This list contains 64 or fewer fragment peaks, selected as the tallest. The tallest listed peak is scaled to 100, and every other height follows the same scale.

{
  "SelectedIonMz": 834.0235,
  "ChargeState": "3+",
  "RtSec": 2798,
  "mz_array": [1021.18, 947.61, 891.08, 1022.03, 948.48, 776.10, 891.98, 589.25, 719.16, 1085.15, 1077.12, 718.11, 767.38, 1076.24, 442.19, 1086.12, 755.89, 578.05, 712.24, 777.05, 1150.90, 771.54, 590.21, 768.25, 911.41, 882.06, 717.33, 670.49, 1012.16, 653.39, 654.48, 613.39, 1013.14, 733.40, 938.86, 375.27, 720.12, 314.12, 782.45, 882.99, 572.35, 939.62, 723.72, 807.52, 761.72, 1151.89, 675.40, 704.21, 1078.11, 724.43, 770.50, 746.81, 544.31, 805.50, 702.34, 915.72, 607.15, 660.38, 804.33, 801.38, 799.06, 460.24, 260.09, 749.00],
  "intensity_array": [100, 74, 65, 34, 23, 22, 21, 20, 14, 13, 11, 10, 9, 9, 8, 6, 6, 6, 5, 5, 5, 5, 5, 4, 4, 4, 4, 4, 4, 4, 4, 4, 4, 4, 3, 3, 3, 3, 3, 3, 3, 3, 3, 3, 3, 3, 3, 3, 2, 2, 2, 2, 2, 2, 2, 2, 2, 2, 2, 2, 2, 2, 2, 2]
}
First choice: EAMQFLDDNPNADKEEYDEAR
Estimated probability: 99%
PTMs: none
Theoretical neutral mass: 2499.0496 Da
Mass error: -0.4 ppm
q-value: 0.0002
Protein's organism: Trypanosoma cruzi
Peak identities:
m/z 314.12: b3-18
m/z 375.27: y3
m/z 442.19: b4-18
m/z 460.24: b4
m/z 589.25: b5-18
m/z 607.15: b5
m/z 613.39: y10^2
m/z 653.39: y5
m/z 670.49: y11^2
m/z 702.34: b6-18
m/z 719.16: y12^2
m/z 776.10: y13^2
m/z 782.45: y6
m/z 891.08: y15^2
m/z 911.41: y7
m/z 947.61: y16^2
m/z 1021.18: y17^2
m/z 1076.24: y18-18^2
m/z 1085.15: y18^2

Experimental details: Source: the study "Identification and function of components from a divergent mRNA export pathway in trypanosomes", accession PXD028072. Sampled organism(s): Trypanosoma cruzi Dm28c. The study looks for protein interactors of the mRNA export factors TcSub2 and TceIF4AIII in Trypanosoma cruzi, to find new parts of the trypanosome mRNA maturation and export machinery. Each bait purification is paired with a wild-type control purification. Affinity-purified proteins were run into 4–12% NuPAGE gel, silver-stained, excised and digested in-gel with trypsin; peptides were analysed by nano LC-MS/MS on C18 with an Orbitrap (data-dependent CID). Sample details: strain: Dm28c; genotype: wild type. enzyme=trypsin. These spectra were measured on LTQ Orbitrap XL ETD. Low-resolution MS/MS; allow 0.5 m/z on fragment masses.